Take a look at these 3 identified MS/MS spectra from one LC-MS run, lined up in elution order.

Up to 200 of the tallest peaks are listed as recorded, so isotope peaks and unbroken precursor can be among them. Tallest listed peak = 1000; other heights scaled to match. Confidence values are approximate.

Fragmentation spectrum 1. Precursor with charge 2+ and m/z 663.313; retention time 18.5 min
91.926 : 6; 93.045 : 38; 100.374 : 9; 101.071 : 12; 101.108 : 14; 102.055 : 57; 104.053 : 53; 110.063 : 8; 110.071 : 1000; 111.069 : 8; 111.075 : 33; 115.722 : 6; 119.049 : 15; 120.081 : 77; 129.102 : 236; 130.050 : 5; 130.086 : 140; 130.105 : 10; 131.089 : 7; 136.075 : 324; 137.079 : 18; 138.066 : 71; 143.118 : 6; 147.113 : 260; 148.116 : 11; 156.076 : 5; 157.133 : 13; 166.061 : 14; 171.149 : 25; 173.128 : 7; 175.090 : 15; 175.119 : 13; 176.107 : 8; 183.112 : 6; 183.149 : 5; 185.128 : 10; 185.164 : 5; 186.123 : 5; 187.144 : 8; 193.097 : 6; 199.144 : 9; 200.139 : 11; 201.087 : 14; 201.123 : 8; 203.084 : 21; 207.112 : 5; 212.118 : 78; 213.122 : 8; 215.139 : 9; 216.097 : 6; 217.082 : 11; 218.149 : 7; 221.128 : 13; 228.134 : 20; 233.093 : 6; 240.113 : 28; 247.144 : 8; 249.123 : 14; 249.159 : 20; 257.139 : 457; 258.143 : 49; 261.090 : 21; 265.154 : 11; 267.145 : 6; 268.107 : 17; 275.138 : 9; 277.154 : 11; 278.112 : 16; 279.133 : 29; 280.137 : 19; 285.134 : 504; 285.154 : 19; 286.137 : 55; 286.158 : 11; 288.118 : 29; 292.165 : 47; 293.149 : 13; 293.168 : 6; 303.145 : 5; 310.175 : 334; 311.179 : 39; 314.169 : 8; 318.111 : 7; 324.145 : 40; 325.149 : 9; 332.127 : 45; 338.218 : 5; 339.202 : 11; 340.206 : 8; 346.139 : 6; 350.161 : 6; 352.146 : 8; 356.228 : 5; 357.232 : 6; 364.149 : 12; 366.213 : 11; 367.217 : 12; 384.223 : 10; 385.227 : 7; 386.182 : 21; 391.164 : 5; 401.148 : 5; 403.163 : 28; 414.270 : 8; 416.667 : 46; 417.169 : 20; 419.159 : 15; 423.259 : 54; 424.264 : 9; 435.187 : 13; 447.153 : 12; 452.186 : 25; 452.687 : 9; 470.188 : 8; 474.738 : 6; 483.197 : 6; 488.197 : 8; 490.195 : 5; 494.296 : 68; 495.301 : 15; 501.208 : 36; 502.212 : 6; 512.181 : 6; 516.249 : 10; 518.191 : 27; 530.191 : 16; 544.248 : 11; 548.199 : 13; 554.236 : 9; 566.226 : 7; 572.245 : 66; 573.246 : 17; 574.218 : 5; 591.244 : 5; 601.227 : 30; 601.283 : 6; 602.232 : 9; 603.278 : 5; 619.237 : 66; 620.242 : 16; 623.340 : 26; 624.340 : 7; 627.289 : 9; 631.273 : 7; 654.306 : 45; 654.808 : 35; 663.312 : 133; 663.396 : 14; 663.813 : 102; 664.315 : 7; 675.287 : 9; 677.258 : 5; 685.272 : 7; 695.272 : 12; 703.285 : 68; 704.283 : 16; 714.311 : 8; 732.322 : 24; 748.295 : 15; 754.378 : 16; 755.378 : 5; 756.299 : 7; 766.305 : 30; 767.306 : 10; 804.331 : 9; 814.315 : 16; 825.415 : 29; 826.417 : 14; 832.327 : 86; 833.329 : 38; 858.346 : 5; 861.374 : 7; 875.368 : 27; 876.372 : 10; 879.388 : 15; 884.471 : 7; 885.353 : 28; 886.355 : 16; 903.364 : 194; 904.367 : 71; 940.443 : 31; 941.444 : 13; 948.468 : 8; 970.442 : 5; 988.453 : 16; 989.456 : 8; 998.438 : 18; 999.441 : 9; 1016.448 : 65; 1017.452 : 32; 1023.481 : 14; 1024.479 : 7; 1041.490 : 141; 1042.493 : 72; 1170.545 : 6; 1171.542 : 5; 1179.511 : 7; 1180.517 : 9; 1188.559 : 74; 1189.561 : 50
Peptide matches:
- HFTDAMEAIYK, 99%
Protein: Biotin and thiamin synthesis associated (Cthe_0654, A3DD60)
Precursor neutral mass: 1324.611 Da
Peaks accounted for: 101.108 [immonium K]; 102.055 [immonium E]; 104.053 [immonium M]; 110.071 [immonium H]; 111.075 [immonium H M+1]; 120.081 [immonium F]; 129.102 [y1-H2O]; 130.086 [y1-NH3]; 130.105 [y1-H2O M+1]; 131.089 [y1-NH3 M+1]; 136.075 [immonium Y]; 137.079 [immonium Y M+1]; 147.113 [y1]; 148.116 [y1 M+1]; 157.133 [internal AI-CO]; 175.090 [internal AM-CO]; 185.128 [internal AI]; 201.087 [internal EA]; 203.084 [internal AM]; 217.082 [internal TD]; 221.128 [internal FT-CO]; 233.093 [internal ME-CO]; 249.123 [internal FT]; 249.159 [internal IY-CO]; 257.139 [a2]; 258.143 [a2 M+1]; 261.090 [internal ME]; 277.154 [internal IY]; 285.134 [b2]; 286.137 [b2 M+1]; 288.118 [internal TDA]; 292.165 [y2-H2O]; 293.149 [y2-NH3]; 293.168 [y2-H2O M+1]; 310.175 [y2]; 311.179 [y2 M+1]; 314.169 [internal EAI]; 318.111 [internal DAM]; 332.127 [internal AME]; 346.139 [internal FTD-H2O]; 352.146 [b6^2]; 364.149 [internal FTD]; 386.182 [b3]; 403.163 [internal AMEA]; 416.667 [b7^2]; 417.169 [b7^2 M+1]; 419.159 [internal TDAM]; 423.259 [y3]; 424.264 [y3 M+1]; 435.187 [internal FTDA]; 447.153 [internal DAME]; 452.186 [b8^2]; 452.687 [b8^2 M+1]; 483.197 [b4-H2O]; 494.296 [y4]; 495.301 [y4 M+1]; 501.208 [b4]; 502.212 [b4 M+1]; 544.248 [a5]; 554.236 [b5-H2O]; 572.245 [b5]; 573.246 [b5 M+1]; 623.340 [y5]; 624.340 [y5 M+1]; 654.306 [prec-H2O^2]; 654.808 [prec-H2O^2 M+1]; 663.312 [prec^2]; 663.813 [prec^2 M+1]; 664.315 [prec^2 M+2]; 675.287 [a6]; 685.272 [b6-H2O]; 703.285 [b6]; 704.283 [b6 M+1]; 754.378 [y6]; 755.378 [y6 M+1]; 804.331 [a7]; 814.315 [b7-H2O]; 825.415 [y7]; 826.417 [y7 M+1]; 832.327 [b7]; 833.329 [b7 M+1]; 875.368 [a8]; 876.372 [a8 M+1]; 885.353 [b8-H2O]; 886.355 [b8-H2O M+1]; 903.364 [b8]; 904.367 [b8 M+1]; 940.443 [y8]; 941.444 [y8 M+1]; 988.453 [a9]; 989.456 [a9 M+1]; 998.438 [b9-H2O]; 999.441 [b9-H2O M+1]; 1016.448 [b9]; 1017.452 [b9 M+1]; 1023.481 [y9-H2O]; 1024.479 [y9-H2O M+1]; 1041.490 [y9]; 1042.493 [y9 M+1]; 1170.545 [y10-H2O]; 1171.542 [y10-H2O M+1]; 1179.511 [b10]; 1180.517 [b10 M+1]; 1188.559 [y10]; 1189.561 [y10 M+1]

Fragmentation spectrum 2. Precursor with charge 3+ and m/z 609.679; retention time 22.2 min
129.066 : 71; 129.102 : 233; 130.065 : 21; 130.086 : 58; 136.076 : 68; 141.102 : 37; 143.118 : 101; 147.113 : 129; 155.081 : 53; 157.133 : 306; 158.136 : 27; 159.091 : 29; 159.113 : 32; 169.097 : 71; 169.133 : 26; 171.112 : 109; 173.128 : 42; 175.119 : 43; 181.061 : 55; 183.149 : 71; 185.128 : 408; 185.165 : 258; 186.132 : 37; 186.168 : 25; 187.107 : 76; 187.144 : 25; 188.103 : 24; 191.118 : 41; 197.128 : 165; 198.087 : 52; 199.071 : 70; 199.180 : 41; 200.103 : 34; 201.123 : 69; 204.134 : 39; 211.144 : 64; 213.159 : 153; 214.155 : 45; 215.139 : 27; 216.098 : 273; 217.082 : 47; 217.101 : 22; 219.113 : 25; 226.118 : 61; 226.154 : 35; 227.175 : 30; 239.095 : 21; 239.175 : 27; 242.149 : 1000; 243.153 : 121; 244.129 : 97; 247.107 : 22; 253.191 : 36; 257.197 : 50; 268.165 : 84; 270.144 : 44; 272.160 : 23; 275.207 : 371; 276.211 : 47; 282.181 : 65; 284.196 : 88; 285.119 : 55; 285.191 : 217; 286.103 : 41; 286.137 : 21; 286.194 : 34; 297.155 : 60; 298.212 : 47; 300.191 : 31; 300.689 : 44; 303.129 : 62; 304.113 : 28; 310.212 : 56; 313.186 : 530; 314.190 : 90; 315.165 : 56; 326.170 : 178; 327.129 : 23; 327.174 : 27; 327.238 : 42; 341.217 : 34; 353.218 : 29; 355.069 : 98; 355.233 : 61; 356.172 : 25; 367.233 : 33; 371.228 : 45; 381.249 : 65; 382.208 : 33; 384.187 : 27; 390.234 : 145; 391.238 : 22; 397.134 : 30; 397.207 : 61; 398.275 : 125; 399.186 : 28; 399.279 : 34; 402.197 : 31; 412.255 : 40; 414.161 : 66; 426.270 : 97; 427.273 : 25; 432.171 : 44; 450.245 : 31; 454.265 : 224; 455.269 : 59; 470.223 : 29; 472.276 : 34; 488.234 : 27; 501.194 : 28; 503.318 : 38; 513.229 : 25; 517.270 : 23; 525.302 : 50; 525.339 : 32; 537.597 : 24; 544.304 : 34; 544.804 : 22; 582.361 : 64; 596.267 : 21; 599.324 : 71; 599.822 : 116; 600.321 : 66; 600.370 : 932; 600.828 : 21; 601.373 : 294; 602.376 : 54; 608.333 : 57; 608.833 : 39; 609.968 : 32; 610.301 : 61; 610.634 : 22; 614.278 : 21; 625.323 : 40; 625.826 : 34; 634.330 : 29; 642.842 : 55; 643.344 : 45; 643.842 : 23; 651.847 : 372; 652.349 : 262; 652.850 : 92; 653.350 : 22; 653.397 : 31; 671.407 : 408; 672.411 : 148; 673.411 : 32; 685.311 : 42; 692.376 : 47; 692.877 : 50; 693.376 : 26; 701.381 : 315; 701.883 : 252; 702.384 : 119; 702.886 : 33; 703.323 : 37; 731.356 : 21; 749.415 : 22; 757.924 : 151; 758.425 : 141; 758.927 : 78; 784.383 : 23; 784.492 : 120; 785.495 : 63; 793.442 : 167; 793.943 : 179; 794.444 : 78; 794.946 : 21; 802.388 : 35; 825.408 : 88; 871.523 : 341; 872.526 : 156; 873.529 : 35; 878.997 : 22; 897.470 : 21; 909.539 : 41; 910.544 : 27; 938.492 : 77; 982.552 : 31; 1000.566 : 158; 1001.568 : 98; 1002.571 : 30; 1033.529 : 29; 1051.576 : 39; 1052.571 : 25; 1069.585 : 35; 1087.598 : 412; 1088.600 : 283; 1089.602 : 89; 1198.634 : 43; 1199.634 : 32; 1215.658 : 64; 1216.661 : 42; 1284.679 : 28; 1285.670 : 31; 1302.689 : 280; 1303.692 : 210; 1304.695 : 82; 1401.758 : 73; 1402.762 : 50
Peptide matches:
- AGLAIVSQSESLAPLDKK, 99%
Protein: thymidine phosphorylase (pdp, B5Y8P2)
Precursor neutral mass: 1826.015 Da
Peaks accounted for: 129.066 [b2]; 129.102 [y1-H2O]; 130.086 [y1-NH3]; 141.102 [internal AP-CO]; 143.118 [internal GL-CO]; 147.113 [y1]; 157.133 [internal LA-CO]; 158.136 [internal LA-CO M+1]; 169.097 [internal AP]; 171.112 [internal GL]; 173.128 [internal SL-CO]; 183.149 [internal PL-CO]; 185.128 [internal LA]; 185.165 [internal IV-CO]; 186.132 [internal LA M+1]; 186.168 [internal IV-CO M+1]; 187.107 [y3-NH3^2]; 188.103 [internal SQ-CO]; 198.087 [internal SQ-H2O]; 199.071 [internal SE-H2O]; 201.123 [internal SL]; 211.144 [internal PL]; 213.159 [internal IV]; 214.155 [a3]; 216.098 [internal SQ]; 217.082 [internal SE]; 217.101 [internal SQ M+1]; 242.149 [b3]; 243.153 [b3 M+1]; 244.129 [internal DK]; 257.197 [y2-H2O]; 272.160 [internal SLA]; 275.207 [y2]; 276.211 [y2 M+1]; 282.181 [internal LAP]; 284.196 [internal AIV]; 285.119 [internal SQS-H2O]; 285.191 [a4]; 286.103 [internal SES-H2O]; 286.194 [a4 M+1]; 297.155 [internal VSQ-H2O]; 298.212 [internal LAI]; 300.191 [internal IVS]; 300.689 [y5^2]; 303.129 [internal SQS]; 304.113 [internal SES]; 313.186 [b4]; 314.190 [b4 M+1]; 315.165 [internal VSQ]; 326.170 [internal PLD]; 327.174 [internal PLD M+1]; 355.233 [internal GLAI]; 371.228 [internal AIVS]; 390.234 [y3]; 391.238 [y3 M+1]; 397.207 [internal APLD]; 398.275 [a5]; 399.279 [a5 M+1]; 402.197 [internal VSQS]; 426.270 [b5]; 427.273 [b5 M+1]; 432.171 [internal SQSE]; 454.265 [internal PLDK]; 455.269 [internal PLDK M+1]; 503.318 [y4]; 525.339 [b6]; 544.304 [y10^2]; 544.804 [y10^2 M+1]; 582.361 [y5-H2O]; 599.324 [y11-H2O^2]; 599.822 [y11-NH3^2]; 600.321 [y11-NH3^2 M+1]; 600.370 [y5]; 600.828 [y11-NH3^2 M+2]; 601.373 [y5 M+1]; 602.376 [y5 M+2]; 642.842 [y12-H2O^2]; 643.344 [y12-H2O^2 M+1]; 643.842 [y12-H2O^2 M+2]; 651.847 [y12^2]; 652.349 [y12^2 M+1]; 652.850 [y12^2 M+2]; 653.350 [y12^2 M+3]; 653.397 [y6-H2O]; 671.407 [y6]; 672.411 [y6 M+1]; 673.411 [y6 M+2]; 692.376 [y13-H2O^2]; 692.877 [y13-H2O^2 M+1]; 693.376 [y13-H2O^2 M+2]; 701.381 [y13^2]; 701.883 [y13^2 M+1]; 702.384 [y13^2 M+2]; 702.886 [y13^2 M+3]; 749.415 [y14-NH3^2]; 757.924 [y14^2]; 758.425 [y14^2 M+1]; 758.927 [y14^2 M+2]; 784.492 [y7]; 785.495 [y7 M+1]; 793.442 [y15^2]; 793.943 [y15^2 M+1]; 794.444 [y15^2 M+2]; 794.946 [y15^2 M+3]; 871.523 [y8]; 872.526 [y8 M+1]; 873.529 [y8 M+2]; 938.492 [b10-H2O]; 982.552 [y9-H2O]; 1000.566 [y9]; 1001.568 [y9 M+1]; 1002.571 [y9 M+2]; 1069.585 [y10-H2O]; 1087.598 [y10]; 1088.600 [y10 M+1]; 1089.602 [y10 M+2]; 1198.634 [y11-NH3]; 1199.634 [y11-NH3 M+1]; 1215.658 [y11]; 1216.661 [y11 M+1]; 1284.679 [y12-H2O]; 1285.670 [y12-NH3]; 1302.689 [y12]; 1303.692 [y12 M+1]; 1304.695 [y12 M+2]; 1401.758 [y13]; 1402.762 [y13 M+1]

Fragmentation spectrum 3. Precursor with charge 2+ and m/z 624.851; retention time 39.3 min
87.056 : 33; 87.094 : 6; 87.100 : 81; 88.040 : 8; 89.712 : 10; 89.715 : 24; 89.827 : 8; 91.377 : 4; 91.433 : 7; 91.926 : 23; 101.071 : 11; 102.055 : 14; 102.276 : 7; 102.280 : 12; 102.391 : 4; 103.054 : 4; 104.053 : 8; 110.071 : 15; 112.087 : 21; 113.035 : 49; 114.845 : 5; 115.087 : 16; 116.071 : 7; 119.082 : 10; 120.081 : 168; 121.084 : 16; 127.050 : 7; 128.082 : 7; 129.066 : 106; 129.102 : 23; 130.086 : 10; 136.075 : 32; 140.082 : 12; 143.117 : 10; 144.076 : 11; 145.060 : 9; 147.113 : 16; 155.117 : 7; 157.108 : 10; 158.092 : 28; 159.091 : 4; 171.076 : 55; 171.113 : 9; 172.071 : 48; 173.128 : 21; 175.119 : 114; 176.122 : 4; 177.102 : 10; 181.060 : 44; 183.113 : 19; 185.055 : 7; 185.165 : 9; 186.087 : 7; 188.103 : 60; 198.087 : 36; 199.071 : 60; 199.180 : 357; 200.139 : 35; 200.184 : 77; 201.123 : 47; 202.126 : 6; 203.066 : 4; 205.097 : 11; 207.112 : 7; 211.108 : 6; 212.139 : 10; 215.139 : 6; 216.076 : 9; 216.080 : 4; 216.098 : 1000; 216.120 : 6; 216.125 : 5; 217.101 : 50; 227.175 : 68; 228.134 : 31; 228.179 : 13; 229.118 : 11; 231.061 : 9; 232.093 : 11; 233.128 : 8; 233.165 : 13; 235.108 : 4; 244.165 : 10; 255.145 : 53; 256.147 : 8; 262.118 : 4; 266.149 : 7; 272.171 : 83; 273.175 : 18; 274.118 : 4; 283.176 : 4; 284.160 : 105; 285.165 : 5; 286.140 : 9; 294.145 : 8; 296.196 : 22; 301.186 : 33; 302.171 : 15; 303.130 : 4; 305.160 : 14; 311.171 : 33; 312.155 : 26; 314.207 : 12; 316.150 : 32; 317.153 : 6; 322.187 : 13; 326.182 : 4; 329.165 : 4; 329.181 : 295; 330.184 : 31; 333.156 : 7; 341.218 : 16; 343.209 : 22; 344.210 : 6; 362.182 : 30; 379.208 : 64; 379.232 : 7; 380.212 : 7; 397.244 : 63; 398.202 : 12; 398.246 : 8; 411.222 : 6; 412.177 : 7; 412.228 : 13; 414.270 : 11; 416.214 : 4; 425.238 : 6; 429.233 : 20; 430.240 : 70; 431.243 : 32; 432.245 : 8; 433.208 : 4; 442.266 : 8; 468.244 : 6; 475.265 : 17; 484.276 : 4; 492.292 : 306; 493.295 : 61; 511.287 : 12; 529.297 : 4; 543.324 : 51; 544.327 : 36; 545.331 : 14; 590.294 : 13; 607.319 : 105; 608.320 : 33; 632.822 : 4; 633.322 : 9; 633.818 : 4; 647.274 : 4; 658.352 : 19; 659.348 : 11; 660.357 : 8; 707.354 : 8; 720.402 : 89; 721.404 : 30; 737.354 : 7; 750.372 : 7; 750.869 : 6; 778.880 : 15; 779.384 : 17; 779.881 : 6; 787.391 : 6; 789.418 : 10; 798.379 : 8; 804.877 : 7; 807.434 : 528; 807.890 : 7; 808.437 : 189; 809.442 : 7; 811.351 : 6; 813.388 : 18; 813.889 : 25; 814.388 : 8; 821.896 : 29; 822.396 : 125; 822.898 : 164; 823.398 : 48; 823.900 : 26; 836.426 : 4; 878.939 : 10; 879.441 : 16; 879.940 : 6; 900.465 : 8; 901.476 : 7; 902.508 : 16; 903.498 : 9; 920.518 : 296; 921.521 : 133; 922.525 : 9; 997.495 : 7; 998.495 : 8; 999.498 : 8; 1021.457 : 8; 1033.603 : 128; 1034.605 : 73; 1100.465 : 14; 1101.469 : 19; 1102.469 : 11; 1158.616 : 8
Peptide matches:
- TNLLSIDIGFR, 99%
Protein: Type IV pilus assembly protein PilM (Cthe_2686, A3DIV6)
Precursor neutral mass: 1247.687 Da
Peaks accounted for: 87.056 [immonium N]; 88.040 [immonium D]; 112.087 [immonium R-NH3]; 120.081 [immonium F]; 121.084 [immonium F M+1]; 143.117 [internal IG-CO]; 157.108 [y1-H2O]; 158.092 [y1-NH3]; 171.113 [internal IG]; 173.128 [internal LS-CO]; 175.119 [y1]; 176.122 [y1 M+1]; 177.102 [internal GF-CO]; 183.113 [internal LS-H2O]; 188.103 [a2]; 198.087 [b2-H2O]; 199.071 [b2-NH3]; 199.180 [internal LL-CO]; 200.139 [internal NL-CO]; 200.184 [internal LL-CO M+1]; 201.123 [internal LS]; 202.126 [internal LS M+1]; 205.097 [internal GF]; 216.098 [b2]; 217.101 [b2 M+1]; 227.175 [internal LL]; 228.134 [internal NL]; 228.179 [internal LL M+1]; 229.118 [internal ID]; 286.140 [internal DIG]; 296.196 [internal LLS-H2O]; 301.186 [a3]; 305.160 [y2-NH3]; 311.171 [b3-H2O]; 312.155 [b3-NH3]; 314.207 [internal LLS]; 316.150 [internal SID]; 317.153 [internal SID M+1]; 322.187 [y2]; 329.181 [b3]; 330.184 [b3 M+1]; 341.218 [internal NLL]; 362.182 [y3-NH3]; 379.208 [y3]; 380.212 [y3 M+1]; 414.270 [a4]; 425.238 [b4-NH3]; 429.233 [internal LSID]; 433.208 [internal DIGF]; 442.266 [b4]; 475.265 [y4-NH3]; 492.292 [y4]; 493.295 [y4 M+1]; 511.287 [b5-H2O]; 529.297 [b5]; 590.294 [y5-NH3]; 607.319 [y5]; 608.320 [y5 M+1]; 720.402 [y6]; 721.404 [y6 M+1]; 789.418 [y7-H2O]; 807.434 [y7]; 808.437 [y7 M+1]; 809.442 [y7 M+2]; 902.508 [y8-H2O]; 903.498 [y8-NH3]; 920.518 [y8]; 921.521 [y8 M+1]; 922.525 [y8 M+2]; 1033.603 [y9]; 1034.605 [y9 M+1]

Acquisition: The proteins underwent trypsin digestion. Acquired on Q Exactive with HCD.